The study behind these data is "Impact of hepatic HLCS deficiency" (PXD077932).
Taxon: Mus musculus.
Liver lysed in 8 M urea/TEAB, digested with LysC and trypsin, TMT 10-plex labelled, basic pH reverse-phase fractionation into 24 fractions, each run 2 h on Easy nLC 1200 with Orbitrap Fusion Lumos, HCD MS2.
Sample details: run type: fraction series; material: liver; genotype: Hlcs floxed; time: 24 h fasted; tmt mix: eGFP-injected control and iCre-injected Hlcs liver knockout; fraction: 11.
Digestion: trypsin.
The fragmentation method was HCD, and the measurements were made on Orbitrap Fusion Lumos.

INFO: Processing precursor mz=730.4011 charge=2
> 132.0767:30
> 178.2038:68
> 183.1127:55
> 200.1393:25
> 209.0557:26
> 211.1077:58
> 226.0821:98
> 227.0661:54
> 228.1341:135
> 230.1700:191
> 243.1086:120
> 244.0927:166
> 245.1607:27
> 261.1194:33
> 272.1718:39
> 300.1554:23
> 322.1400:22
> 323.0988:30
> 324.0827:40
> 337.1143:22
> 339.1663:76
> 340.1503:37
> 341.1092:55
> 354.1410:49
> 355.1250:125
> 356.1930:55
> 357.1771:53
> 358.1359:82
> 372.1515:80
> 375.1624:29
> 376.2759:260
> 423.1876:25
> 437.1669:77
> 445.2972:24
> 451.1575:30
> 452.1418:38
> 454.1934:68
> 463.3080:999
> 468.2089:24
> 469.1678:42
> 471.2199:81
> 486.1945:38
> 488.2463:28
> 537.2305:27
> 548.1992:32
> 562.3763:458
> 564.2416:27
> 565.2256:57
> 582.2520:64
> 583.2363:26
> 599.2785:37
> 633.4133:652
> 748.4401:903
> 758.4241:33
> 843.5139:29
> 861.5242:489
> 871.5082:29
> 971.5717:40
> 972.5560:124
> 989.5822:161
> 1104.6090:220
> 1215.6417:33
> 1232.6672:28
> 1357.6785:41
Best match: LNQDQLDAVSK(+229.16)
Certainty: 99%
Close rivals: nothing close
Mods: a TMT 6/10/11-plex tag on K11
Molecular formula: C59[13C]4H107N16[15N]O22
Intensity explained: 81%
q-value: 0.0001
Order taken from the database: L1-N2
Interpreted peaks: y1 at 376.2759, y2 at 463.3080, y3 at 562.3763, y4 at 633.4133, y5 at 748.4401, y6 at 861.5242, y7 at 989.5822, y8 at 1104.6090, y9 at 1232.6672, b2 at 228.1341, b3 at 356.1930, b4 at 471.2199, b5 at 599.2785, y2-H2O at 445.2972, y6-H2O at 843.5139, y7-H2O at 971.5717, y7-NH3 at 972.5560, y9-NH3 at 1215.6417, b2-NH3 at 211.1077, b3-NH3 at 339.1663, b4-NH3 at 454.1934, b5-NH3 at 582.2520, a2 at 200.1393, internal-NQ at 243.1086, internal-QD at 244.0927, internal-LDA at 300.1554, internal-DQL at 357.1771, internal-NQD at 358.1359, internal-QDQ at 372.1515, internal-NQDQ at 486.1945, intact tag at 230.1700